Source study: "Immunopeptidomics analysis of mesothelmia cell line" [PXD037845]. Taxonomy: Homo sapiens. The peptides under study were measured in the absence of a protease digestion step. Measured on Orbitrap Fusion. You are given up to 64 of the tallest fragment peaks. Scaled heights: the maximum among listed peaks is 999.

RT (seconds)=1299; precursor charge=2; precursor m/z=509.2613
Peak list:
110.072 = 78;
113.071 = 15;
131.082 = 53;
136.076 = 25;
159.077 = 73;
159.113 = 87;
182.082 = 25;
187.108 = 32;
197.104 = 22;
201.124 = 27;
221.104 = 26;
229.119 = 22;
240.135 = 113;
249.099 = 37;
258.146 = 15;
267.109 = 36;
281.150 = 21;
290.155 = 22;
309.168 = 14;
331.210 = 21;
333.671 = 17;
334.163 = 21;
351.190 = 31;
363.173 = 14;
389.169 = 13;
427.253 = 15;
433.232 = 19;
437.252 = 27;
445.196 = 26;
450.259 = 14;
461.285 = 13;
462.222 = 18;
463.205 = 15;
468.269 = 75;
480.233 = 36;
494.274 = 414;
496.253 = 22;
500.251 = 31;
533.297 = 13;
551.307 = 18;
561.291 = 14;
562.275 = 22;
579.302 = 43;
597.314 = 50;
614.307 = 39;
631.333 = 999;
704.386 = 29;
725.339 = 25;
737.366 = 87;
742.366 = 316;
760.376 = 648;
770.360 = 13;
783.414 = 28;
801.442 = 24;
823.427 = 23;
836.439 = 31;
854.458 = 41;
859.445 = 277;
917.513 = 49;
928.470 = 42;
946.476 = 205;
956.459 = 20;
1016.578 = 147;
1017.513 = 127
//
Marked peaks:
* 182.082 = y1 +Y
* 281.150 = y2 +V
* 437.252 = y3 +R
* 494.274 = y4 +G
* 631.333 = y5 +H
* 760.376 = y6 +E
* 859.445 = y7 +V
* 946.476 = y8 +S
* 159.077 = b2 +AS
* 258.146 = b3 +V
* 737.366 = b7
* 836.439 = b8 +V
* 614.307 = y5-NH3
* 742.366 = y6-H2O
* 928.470 = y8-H2O
* 240.135 = b3-H2O
* 131.082 = a2
* 500.251 = precursor-H2O++
* 1017.513 = precursor
* 159.113 = int. SV-CO
* 187.108 = int. SV
* 201.124 = int. VE-CO
* 229.119 = int. VE
* 249.099 = int. EH-H2O
* 267.109 = int. EH
* 351.190 = int. HGR
* 450.259 = int. HGRV
* 480.233 = int. EHGR
* 110.072 = imm. H
* 136.076 = imm. Y
Possible identities: {"ASVEHGRVY": "99%"}
Modified residues: none | Calculated mass: 1016.5039 Da | Error: +4.0 ppm | Share of listed intensity explained: 81% | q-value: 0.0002